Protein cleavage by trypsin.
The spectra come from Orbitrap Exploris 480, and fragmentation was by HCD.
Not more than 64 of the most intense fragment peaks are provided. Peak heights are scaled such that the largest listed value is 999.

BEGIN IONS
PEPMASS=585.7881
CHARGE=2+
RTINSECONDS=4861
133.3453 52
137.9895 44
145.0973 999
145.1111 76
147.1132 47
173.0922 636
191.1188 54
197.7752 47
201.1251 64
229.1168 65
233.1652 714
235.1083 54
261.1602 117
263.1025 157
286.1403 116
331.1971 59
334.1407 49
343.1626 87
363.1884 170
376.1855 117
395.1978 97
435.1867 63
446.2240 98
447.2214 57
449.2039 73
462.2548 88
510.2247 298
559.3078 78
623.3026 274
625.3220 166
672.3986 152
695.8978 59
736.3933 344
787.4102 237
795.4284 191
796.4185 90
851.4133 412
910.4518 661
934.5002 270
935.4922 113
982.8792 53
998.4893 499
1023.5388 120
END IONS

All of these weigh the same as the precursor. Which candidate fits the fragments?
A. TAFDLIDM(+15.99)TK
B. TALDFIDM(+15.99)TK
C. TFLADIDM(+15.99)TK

Chosen: A (TAFDLIDM(+15.99)TK).

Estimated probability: 99%
Peaks accounted for: y_1 147.1132, y_3 395.1978, y_4 510.2247, y_5 623.3026, y_6 736.3933, y_7 851.4133, y_8 998.4893, b_2 173.0922, b_4 435.1867, y_3-CH4SO 331.1971, y_4-CH4SO 446.2240, y_5-CH4SO 559.3078, y_6-CH4SO 672.3986, a_2 145.0973, int DL-CO 201.1251, int DL 229.1168, int FD-CO 235.1083, int FD 263.1025, int AFD 334.1407, int FDL 376.1855, int AFDL 447.2214